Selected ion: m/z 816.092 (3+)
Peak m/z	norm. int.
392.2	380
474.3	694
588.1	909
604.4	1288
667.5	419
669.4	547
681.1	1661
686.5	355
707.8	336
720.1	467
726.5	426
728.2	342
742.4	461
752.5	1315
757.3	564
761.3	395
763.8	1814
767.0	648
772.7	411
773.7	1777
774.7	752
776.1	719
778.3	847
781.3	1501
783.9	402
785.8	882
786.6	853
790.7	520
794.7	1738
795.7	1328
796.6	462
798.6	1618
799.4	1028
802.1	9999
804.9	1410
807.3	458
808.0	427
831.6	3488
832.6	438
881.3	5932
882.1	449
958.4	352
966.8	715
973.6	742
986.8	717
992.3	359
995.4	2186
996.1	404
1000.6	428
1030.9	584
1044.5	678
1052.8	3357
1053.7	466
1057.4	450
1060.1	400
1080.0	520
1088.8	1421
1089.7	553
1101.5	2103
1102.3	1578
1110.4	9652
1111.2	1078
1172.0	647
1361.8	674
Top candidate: NLDDGK(+43.01)VDSVSVQPVRGVYEVK
Reliability: moderate, 65%
Close rivals: (+43.01)-NLDDGKVDSVSVQPVRGVYEVK [very low, 20%]
The fragments leave the site open.
Protein match: ATP-dependent zinc metalloprotease FtsH (ftsH, P37476)
Position in protein: 43-64
Assignments (best match): 588.1 is y10++ or y16+++ | 604.4 is b17+++ | 681.1 is y12++ | 686.5 is b6+ | 778.3 is y21+++ | 831.6 is y15++ | 881.3 is y16++ | 966.8 is y17++ | 995.4 is y18++ | 1052.8 is y19++ | 1110.4 is y20++

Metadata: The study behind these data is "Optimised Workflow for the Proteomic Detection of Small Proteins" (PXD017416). The sample under study is from Bacillus subtilis subsp. subtilis str. 168. Conditions of this sample: strain: 168 trp+; material: cells; extract: Lys-C digest; method: LTQ Orbitrap Elite, CID. Tandem mass spectra were obtained by CID. The fragment scans are low resolution (about ±0.5 m/z).